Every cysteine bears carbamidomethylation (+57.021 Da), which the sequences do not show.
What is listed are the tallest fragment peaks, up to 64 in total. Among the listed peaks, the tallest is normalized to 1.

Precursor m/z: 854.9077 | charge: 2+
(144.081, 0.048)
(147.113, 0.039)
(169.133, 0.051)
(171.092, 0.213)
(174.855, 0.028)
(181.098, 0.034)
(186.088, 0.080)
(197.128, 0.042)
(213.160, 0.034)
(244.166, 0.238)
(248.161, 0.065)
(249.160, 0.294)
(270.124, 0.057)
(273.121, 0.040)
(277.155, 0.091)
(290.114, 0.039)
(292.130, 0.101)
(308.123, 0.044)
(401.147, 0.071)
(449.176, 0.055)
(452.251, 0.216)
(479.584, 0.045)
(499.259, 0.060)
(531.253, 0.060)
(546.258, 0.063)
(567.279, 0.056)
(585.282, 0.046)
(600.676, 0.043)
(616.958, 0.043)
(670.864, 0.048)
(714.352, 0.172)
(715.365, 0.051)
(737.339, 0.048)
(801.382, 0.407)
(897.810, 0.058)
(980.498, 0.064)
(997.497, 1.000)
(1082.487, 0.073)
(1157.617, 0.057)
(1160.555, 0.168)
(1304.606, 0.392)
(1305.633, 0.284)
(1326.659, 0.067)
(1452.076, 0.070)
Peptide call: IYQGSYPVSFDGFTK
Assignment confidence: 90%
PTMs: none
Molecular formula: C81H113N17O24
Error: -7.9 ppm
Share of listed intensity explained: 66%
Protein's organism: Bdellovibrio bacteriovorus
Observed mass: 1707.801 Da
Ions assigned: 147.113: y1; 169.133: internal PV-CO; 186.088: internal QG; 197.128: internal PV; 248.161: y2; 249.160: a2; 273.121: internal QGS; 277.155: b2; 290.114: internal GSY-H2O; 292.130: internal YQ; 308.123: internal GSY; 452.251: y4; 499.259: y9++; 531.253: b5-H2O; 546.258: internal PVSFD; 567.279: y5; 714.352: y6; 801.382: y7; 997.497: y9; 1160.555: y10; 1304.606: y12

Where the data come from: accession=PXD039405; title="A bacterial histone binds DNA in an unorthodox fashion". Conditions of this sample: organism: Bdellovibrio bacteriovorus; material: cells; extract: whole cell extract; method: Q Exactive, HCD, 120 min gradient. The proteins underwent trypsin digestion. Fragmented using HCD.